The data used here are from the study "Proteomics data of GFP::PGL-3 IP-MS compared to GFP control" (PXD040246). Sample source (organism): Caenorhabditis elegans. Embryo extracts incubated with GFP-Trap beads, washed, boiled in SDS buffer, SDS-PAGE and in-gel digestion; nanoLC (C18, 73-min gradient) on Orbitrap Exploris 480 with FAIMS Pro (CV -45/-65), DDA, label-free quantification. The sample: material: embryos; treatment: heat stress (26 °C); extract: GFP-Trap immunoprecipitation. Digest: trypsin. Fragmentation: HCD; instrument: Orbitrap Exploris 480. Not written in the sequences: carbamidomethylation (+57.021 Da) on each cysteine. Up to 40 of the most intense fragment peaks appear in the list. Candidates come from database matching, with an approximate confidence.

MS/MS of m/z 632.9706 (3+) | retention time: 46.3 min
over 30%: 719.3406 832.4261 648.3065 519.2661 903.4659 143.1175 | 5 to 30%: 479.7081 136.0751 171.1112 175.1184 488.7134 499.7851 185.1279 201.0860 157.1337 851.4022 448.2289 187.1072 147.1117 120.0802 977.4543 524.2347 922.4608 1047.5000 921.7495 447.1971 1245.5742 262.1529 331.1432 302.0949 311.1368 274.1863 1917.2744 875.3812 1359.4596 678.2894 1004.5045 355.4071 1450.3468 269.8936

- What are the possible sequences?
  AVCM[+15.9949]LSNTTAIAEAWSR
Conf.: 99%

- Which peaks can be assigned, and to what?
  175.1184 = y1, 262.1529 = y2, 448.2289 = y3, 519.2661 = y4, 648.3065 = y5, 719.3406 = y6, 832.4261 = y7, 903.4659 = y8, 1004.5045 = y9, 171.1112 = b2, 331.1432 = b3, 678.2894 = b6, 875.3812 = b8-H2O, 143.1175 = a2, 157.1337 = int. AI-CO, 185.1279 = int. AI, 201.0860 = int. AE